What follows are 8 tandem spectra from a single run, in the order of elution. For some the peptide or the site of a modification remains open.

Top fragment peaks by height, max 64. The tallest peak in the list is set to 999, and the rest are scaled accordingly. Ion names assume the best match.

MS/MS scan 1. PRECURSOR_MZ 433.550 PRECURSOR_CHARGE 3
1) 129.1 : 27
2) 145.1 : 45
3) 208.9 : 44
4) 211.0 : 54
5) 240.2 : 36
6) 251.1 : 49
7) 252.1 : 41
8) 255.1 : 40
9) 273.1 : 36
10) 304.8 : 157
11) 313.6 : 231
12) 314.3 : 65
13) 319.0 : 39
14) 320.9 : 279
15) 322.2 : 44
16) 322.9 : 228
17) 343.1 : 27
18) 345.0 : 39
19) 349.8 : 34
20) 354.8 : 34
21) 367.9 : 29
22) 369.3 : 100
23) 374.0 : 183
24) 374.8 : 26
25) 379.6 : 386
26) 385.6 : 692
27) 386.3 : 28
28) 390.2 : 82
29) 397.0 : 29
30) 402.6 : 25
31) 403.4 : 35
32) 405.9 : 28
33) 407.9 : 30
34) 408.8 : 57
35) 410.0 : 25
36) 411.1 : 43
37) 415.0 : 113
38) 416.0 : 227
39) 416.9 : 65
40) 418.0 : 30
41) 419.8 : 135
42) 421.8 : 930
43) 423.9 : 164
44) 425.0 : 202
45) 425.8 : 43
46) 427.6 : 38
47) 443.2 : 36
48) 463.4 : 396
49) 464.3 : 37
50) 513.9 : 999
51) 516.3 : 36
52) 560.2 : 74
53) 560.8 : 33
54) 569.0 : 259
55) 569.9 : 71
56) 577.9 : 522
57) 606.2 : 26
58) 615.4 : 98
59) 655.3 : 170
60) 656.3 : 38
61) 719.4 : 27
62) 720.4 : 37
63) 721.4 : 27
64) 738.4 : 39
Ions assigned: 369.3 is y3 +PPR; 313.6 is y5(2+) +EK; 419.8 is y7(2+) +PD; 463.4 is y8(2+) +S; 513.9 is y9(2+) +T; 577.9 is y10(2+) +Q; 385.6 is y10(3+); 415.0 is y11(3+) +S; 145.1 is b2 +GS; 273.1 is b3 +Q; 374.0 is b4 +T; 443.2 is b5-H2O; 655.3 is b7-H2O; 374.8 is b4 M+1; 656.3 is b7-H2O M+1
Ranked matches: {"GSQTSPDEKPPR": "very strong, 99%"}
Theoretical neutral mass: 1297.6262 Da
Observed mass: 1297.628 Da
Residues the ladder does not order: P6-D7, E8-K9, P10-R12

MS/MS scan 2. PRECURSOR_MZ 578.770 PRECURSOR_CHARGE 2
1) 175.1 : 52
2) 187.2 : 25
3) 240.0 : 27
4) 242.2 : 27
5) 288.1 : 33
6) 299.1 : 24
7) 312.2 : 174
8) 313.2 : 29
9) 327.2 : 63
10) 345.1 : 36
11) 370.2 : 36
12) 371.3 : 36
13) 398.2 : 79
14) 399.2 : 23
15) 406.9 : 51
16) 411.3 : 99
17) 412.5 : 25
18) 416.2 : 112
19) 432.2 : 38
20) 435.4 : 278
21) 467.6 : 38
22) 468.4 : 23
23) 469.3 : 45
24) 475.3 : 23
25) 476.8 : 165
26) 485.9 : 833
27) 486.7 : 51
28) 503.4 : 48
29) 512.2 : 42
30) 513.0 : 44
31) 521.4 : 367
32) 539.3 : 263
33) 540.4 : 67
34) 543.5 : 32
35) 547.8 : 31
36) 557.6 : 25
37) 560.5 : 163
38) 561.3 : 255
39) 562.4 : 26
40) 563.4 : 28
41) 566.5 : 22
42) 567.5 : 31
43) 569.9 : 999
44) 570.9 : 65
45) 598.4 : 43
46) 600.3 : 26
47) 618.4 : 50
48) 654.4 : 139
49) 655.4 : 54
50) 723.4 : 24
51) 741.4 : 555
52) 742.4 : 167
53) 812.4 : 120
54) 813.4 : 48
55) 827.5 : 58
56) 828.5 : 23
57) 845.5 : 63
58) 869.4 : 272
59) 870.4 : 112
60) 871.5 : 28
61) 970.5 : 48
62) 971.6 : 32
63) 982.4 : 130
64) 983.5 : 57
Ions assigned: 175.1 is y1 +R; 312.2 is y2 +H; 411.3 is y3 +V; 539.3 is y4 +Q; 654.4 is y5 +D; 741.4 is y6 +S; 812.4 is y7 +A; 869.4 is y8 +G; 435.4 is y8(2+); 970.5 is y9 +T; 485.9 is y9(2+); 187.2 is b2 +DA; 288.1 is b3 +T; 345.1 is b4 +G; 416.2 is b5 +A; 503.4 is b6 +S; 618.4 is b7 +D; 845.5 is b9 +QV; 982.4 is b10 +H; 723.4 is y6-H2O; 476.8 is y9-H2O(2+); 327.2 is b4-H2O; 398.2 is b5-H2O; 600.3 is b7-H2O; 475.3 is a6; 521.4 is y10(2+) or y4-H2O; 569.9 is precursor-H2O(2+); 399.2 is b5-H2O M+1; 412.5 is y3 M+1; 540.4 is y4 M+1; 655.4 is y5 M+1; 742.4 is y6 M+1; 813.4 is y7 M+1; 870.4 is y8 M+1; 971.6 is y9 M+1; 983.5 is b10 M+1
Ranked matches: {"DATGASDQVHR": "very strong, 99%"}
Theoretical neutral mass: 1155.5269 Da
Observed mass: 1155.525 Da
Residues the ladder does not order: D1-A2

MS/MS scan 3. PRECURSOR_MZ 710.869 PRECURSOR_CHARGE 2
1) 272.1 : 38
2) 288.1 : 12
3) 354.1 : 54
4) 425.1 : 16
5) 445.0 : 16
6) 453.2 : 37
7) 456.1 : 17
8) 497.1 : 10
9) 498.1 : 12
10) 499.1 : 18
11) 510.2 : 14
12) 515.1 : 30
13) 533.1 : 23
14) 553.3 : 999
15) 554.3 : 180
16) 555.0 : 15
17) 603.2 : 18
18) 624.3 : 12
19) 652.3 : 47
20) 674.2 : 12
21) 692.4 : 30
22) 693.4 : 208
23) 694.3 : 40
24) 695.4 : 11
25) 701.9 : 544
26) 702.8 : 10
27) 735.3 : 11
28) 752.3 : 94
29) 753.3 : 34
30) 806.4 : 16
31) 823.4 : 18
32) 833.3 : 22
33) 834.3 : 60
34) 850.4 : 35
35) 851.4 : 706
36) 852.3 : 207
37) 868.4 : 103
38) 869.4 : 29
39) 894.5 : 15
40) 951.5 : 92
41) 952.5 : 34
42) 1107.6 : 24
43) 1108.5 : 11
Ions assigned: 272.1 is y2 +PR; 553.3 is y5 +PPS; 652.3 is y6 +V; 951.5 is y9 +GNQ; 1107.6 is y11 +GV; 868.4 is b8; 354.1 is b3-NH3; 453.2 is b4-NH3; 510.2 is b5-NH3; 752.3 is b7-NH3; 850.4 is b8-H2O; 851.4 is b8-NH3; 701.9 is precursor-H2O(2+); 753.3 is b7-NH3 M+1; 852.3 is b8-NH3 M+1; 869.4 is b8 M+1; 952.5 is y9 M+1; 1108.5 is y11 M+1
Ranked matches: {"[+57.0215]-QQGVGNQVPPSPR": "weak, 60%", "another sequence or form": "weak, 40%"}
Observed mass: 1419.723 Da

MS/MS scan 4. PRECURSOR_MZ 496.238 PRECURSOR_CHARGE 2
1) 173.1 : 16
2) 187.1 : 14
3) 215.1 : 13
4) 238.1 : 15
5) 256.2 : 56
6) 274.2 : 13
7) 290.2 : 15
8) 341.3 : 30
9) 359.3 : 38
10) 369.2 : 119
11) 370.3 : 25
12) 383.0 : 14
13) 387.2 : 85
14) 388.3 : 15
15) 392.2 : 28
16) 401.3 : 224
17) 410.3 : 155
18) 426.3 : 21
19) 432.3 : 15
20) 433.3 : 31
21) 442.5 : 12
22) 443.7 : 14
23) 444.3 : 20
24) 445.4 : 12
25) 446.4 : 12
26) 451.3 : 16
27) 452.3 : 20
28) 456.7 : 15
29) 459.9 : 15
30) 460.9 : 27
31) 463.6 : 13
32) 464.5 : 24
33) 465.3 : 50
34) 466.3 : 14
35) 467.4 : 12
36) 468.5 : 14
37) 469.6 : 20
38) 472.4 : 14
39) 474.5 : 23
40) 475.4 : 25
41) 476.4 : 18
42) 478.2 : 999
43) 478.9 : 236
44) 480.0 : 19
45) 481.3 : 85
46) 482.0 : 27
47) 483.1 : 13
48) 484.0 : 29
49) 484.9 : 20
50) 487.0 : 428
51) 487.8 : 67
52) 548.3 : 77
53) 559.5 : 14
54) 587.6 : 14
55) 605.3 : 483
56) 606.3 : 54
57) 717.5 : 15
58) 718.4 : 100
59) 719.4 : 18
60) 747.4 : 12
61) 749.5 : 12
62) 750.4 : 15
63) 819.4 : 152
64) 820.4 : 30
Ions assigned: 433.3 is y3 +E[+14.0157]DR; 548.3 is y4 +D; 605.3 is y5 +G; 718.4 is y6 +I; 819.4 is y7 +T; 410.3 is y7(2+); 460.9 is y8(2+) +T; 387.2 is b4; 444.3 is b5 +G; 401.3 is y7-H2O(2+); 256.2 is b3-H2O; 369.2 is b4-H2O; 426.3 is b5-H2O; 359.3 is a4; 487.0 is precursor-H2O(2+); 370.3 is b4-H2O M+1; 388.3 is b4 M+1; 606.3 is y5 M+1; 719.4 is y6 M+1; 820.4 is y7 M+1
Ranked matches: {"ATTIGDE[+14.0157]DR": "moderate, 80%", "another sequence or form": "very weak, 20%"}
Observed mass: 990.461 Da

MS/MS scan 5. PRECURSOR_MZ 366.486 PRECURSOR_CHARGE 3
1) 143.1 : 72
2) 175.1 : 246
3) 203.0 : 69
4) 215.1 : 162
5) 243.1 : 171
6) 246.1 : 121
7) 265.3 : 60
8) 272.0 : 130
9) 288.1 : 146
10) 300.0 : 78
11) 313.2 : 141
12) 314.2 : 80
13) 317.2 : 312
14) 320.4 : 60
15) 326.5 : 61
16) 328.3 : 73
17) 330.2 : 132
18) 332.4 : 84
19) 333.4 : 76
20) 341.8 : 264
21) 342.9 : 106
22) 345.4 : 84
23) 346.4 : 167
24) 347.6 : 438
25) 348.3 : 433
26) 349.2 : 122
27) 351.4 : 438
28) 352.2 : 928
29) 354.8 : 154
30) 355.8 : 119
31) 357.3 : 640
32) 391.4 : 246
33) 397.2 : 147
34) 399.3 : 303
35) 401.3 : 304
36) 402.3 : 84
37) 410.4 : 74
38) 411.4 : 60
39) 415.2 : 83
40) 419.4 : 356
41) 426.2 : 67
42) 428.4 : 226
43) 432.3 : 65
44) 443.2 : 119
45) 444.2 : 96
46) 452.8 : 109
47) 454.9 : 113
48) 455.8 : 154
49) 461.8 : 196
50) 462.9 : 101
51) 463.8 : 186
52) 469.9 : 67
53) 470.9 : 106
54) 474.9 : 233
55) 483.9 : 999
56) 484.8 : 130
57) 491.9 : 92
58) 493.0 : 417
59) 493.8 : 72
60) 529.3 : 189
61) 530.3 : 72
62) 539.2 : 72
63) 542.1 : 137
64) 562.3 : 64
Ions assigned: 175.1 is y1 +R; 246.1 is y2 +A; 317.2 is y3 +A; 542.1 is y5 +GD[+52.9115]; 328.3 is y6(2+) +L; 428.4 is y8(2+) +EA; 493.0 is y9(2+) +E; 243.1 is b2 +IE; 443.2 is b4 +EA; 391.4 is b7(2+) +LGD[+52.9115]; 215.1 is a2
Ranked matches: {"IEEALGDAAR plus an iron(III) ion in place of three protons (+52.911 Da), site not determined": "strong, 90%"}
Observed mass: 1096.436 Da

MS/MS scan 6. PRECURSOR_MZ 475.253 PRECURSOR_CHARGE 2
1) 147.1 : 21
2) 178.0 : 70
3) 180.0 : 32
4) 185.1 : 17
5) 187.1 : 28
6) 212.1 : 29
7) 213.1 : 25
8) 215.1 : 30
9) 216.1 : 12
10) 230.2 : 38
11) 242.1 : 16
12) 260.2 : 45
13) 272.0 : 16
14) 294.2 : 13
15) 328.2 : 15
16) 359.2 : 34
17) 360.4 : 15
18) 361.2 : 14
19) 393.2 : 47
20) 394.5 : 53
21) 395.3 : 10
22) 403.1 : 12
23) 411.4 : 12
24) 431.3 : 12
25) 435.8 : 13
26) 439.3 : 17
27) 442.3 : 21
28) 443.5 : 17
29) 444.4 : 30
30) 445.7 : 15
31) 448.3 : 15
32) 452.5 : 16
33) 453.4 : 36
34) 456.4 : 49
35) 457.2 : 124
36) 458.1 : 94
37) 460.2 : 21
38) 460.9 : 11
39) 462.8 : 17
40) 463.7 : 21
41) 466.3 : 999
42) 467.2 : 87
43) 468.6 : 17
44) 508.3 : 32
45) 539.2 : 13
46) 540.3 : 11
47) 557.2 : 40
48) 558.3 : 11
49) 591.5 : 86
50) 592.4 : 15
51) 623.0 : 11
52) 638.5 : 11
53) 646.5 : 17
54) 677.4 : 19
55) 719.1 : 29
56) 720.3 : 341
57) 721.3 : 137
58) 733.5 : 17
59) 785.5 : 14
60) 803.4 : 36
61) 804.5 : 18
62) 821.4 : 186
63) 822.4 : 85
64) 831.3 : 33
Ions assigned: 147.1 is y1 +K; 393.2 is y3 +VF; 508.3 is y4 +D; 720.3 is y6 +PD; 821.4 is y7 +T; 230.2 is b2 +KT; 442.3 is b4 +PD; 557.2 is b5 +D; 212.1 is b2-H2O; 466.3 is precursor-H2O(2+); 558.3 is b5 M+1; 721.3 is y6 M+1; 822.4 is y7 M+1
Ranked matches: {"KTPDDVFK": "very strong, 99%"}
Theoretical neutral mass: 948.4916 Da
Observed mass: 948.491 Da
Residues the ladder does not order: P3-D4, V6-F7

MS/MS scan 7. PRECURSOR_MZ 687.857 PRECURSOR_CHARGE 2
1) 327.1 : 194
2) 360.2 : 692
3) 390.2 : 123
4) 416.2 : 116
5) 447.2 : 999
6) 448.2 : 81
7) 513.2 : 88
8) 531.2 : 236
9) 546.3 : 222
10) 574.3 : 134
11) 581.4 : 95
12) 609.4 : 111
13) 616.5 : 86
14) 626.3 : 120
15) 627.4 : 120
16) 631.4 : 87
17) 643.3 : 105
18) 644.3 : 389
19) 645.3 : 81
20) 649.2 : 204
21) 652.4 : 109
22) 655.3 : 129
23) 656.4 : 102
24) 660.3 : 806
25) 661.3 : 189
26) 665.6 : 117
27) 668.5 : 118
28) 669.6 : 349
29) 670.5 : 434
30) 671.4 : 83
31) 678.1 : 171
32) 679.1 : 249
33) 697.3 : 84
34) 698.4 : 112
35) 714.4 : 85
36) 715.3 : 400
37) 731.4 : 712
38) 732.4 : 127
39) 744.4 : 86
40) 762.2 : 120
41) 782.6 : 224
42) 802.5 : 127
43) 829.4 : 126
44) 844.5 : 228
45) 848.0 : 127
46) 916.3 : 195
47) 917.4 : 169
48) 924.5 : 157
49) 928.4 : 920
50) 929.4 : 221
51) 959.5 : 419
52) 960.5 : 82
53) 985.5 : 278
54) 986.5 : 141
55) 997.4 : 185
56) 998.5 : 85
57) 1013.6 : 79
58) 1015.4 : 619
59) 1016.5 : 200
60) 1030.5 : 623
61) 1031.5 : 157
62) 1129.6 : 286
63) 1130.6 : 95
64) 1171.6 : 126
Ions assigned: 360.2 is y3 +GQR; 447.2 is y4 +S; 546.3 is y5 +V; 660.3 is y6 +N; 731.4 is y7 +A; 844.5 is y8 +L; 959.5 is y9 +D; 1030.5 is y10 +A; 1129.6 is y11 +V; 416.2 is b4; 531.2 is b5 +D; 644.3 is b6 +L; 715.3 is b7 +A; 829.4 is b8 +N; 928.4 is b9 +V; 1015.4 is b10 +S; 643.3 is y6-NH3; 714.4 is y7-NH3; 1013.6 is y10-NH3; 327.1 is b3-H2O; 513.2 is b5-H2O; 626.3 is b6-H2O; 697.3 is b7-H2O; 997.4 is b10-H2O; 679.1 is precursor-H2O(2+); 448.2 is y4 M+1; 645.3 is b6 M+1; 661.3 is y6 M+1; 732.4 is y7 M+1; 929.4 is b9 M+1; 960.5 is y9 M+1; 998.5 is b10-H2O M+1; 1016.5 is b10 M+1; 1031.5 is y10 M+1; 1130.6 is y11 M+1
Ranked matches: {"[+57.0215]-STVADLANVSGQR": "moderate, 70%", "another sequence or form": "very weak, 30%"}
Observed mass: 1373.699 Da

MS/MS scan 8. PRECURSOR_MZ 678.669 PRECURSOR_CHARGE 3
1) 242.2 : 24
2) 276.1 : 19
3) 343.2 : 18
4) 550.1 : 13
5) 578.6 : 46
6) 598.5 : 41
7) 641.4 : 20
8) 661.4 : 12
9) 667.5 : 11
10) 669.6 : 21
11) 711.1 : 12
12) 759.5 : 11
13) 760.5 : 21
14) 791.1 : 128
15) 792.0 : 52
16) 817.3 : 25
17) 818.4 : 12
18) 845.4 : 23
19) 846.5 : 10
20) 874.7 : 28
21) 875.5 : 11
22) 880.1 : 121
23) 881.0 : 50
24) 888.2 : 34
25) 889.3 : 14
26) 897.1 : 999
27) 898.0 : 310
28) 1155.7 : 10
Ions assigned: 791.1 is y6; 874.7 is y15(2+); 792.0 is y6 M+1
Ranked matches: {"GGGIDIVAIHN[+0.9840]HGFDEQPR isolated at M+1": "very weak, 35%", "GGGIDIVAIHNHGFDEQPR isolated at M+2": "very weak, 30%", "GGGIDIVAIHNHGFDEQ[+0.9840]PR isolated at M+1": "very weak, 15%", "another sequence or form": "very weak, 20%"}
Observed mass: 2032.985 Da (M+1 peak)

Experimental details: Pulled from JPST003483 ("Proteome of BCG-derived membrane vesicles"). The biological material was derived from Mycobacterium tuberculosis variant bovis BCG. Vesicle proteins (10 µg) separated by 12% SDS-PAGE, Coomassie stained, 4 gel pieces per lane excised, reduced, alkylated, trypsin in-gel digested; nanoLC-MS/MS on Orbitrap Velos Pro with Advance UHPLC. Sample details: strain: BCG; material: membrane vesicles; extract: SDS-PAGE in-gel tryptic digest. Cleavage enzyme: trypsin. Instrument = LTQ Orbitrap Velos Pro. Expect fragment mass errors of up to 0.5 m/z.